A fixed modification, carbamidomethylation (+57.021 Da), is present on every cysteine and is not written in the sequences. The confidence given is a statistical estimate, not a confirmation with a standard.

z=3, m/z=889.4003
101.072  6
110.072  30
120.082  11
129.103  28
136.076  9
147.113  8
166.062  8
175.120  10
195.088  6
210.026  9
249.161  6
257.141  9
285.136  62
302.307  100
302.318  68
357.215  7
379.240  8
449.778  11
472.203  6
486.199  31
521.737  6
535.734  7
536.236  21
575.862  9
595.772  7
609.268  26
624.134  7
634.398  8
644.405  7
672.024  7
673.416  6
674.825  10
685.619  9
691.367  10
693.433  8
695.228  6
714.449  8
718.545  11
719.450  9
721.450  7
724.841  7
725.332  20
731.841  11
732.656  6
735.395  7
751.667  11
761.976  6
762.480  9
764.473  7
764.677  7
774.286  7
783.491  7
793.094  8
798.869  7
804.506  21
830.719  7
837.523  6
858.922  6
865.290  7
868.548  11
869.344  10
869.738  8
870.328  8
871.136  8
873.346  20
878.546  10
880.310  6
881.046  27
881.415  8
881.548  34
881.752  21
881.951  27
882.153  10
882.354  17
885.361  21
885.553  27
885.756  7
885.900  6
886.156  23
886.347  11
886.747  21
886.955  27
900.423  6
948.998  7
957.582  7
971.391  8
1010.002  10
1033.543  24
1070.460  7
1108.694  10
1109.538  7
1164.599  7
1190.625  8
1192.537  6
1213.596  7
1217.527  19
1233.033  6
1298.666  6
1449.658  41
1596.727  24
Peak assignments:
  147.113 y1 +K
  691.367 y6
  1449.658 y13
  725.332 y13++
  1596.727 y14 +F
  798.869 y14++
  285.136 b2 +FH
  971.391 b7
  486.199 b7++
  1070.460 b8 +V
  535.734 b8++
  1217.527 b9 +F
  609.268 b9++
  129.103 y1-H2O
  257.141 a2
  110.072 imm H
  120.082 imm F
ID: FHLCM[Oxidation]EHVFPDESGCISNTIEK
Est. probability: 90%
Chemical formula: C114H172N30O38S3 | Precursor mass error: +6.7 ppm | Explained intensity: 25% | Bond coverage: 6 of 21 | Taxon: Bos taurus

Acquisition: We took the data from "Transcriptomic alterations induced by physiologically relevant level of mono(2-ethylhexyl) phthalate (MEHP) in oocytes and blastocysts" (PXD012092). Species of origin: Bos taurus. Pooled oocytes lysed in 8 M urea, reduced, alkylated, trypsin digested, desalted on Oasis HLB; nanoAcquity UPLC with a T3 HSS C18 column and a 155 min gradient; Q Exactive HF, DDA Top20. The sample: material: in vitro matured oocytes (pool of 200). The digestion used trypsin.